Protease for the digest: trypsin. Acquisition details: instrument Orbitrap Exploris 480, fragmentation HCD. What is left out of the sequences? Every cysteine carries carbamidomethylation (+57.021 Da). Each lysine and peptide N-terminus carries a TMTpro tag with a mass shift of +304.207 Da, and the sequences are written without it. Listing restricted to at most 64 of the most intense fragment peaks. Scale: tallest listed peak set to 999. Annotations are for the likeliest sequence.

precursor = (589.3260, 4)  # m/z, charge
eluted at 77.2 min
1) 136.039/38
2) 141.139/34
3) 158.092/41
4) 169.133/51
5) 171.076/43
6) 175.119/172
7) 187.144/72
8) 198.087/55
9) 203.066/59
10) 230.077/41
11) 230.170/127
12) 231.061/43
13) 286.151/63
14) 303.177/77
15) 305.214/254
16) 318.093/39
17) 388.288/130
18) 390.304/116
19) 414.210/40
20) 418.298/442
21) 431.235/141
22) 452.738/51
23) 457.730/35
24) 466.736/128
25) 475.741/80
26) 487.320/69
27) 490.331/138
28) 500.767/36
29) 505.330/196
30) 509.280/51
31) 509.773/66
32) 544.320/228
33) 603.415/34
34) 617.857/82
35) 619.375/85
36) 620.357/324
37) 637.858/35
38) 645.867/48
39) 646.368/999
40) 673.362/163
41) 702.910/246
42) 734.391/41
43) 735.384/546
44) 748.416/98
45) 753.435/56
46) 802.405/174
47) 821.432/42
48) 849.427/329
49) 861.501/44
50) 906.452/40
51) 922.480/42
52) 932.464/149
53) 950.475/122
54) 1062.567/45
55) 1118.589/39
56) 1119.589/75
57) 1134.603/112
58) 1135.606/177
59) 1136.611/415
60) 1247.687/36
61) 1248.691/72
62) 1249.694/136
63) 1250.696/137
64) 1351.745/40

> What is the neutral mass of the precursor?
Computed: 2353.275 Da. Method: (m/z − 1.00728) × 4.

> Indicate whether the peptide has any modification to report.
No reportable modification.

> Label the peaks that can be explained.
175.119 is y1 +R; 303.177 is y2 +Q; 431.235 is y3 +Q; 544.320 is y4 +I; 673.362 is y5 +E; 802.405 is y6 +E; 617.857 is y7++ +K; 646.368 is y8++ +G; 702.910 is y9++ +I; 753.435 is y10++ +T; 418.298 is b1 +L; 505.330 is b2 +S; 620.357 is b3 +D; 735.384 is b4 +D; 849.427 is b5 +N; 950.475 is b6 +T; 158.092 is y1-NH3; 286.151 is y2-NH3; 414.210 is y3-NH3; 637.858 is y8-NH3++; 487.320 is b2-H2O; 932.464 is b6-H2O; 390.304 is a1; 821.432 is a5; 922.480 is a6; 203.066 is int SD; 230.077 is int DN; 231.061 is int DD; 318.093 is int SDD; 490.331 is int GK; 603.415 is int IGK; 619.375 is int GKE; 748.416 is int GKEE; 305.214 is intact tag

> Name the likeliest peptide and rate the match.
LSDDNTIGKEEIQQR
How sure: 0.99